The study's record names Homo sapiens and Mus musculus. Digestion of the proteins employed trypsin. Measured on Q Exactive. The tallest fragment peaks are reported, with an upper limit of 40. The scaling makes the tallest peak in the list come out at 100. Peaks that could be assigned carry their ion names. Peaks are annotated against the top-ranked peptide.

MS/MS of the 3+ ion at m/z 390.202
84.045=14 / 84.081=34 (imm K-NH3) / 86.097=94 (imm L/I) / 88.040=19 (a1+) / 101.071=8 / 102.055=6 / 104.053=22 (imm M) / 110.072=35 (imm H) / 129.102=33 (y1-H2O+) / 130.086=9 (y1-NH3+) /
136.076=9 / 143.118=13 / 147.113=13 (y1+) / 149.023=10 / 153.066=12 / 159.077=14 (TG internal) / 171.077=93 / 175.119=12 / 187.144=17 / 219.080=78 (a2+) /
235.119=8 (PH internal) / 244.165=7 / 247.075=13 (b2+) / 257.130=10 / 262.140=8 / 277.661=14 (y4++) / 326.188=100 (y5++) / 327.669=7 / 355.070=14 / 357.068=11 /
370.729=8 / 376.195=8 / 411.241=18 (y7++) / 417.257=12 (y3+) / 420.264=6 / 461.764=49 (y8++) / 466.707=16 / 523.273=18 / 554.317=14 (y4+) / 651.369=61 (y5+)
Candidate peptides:
- DMTGLPHNRK	very high
PTMs: none
Bonds covered: 6 of 9
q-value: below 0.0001
Precursor neutral mass: 1167.584 Da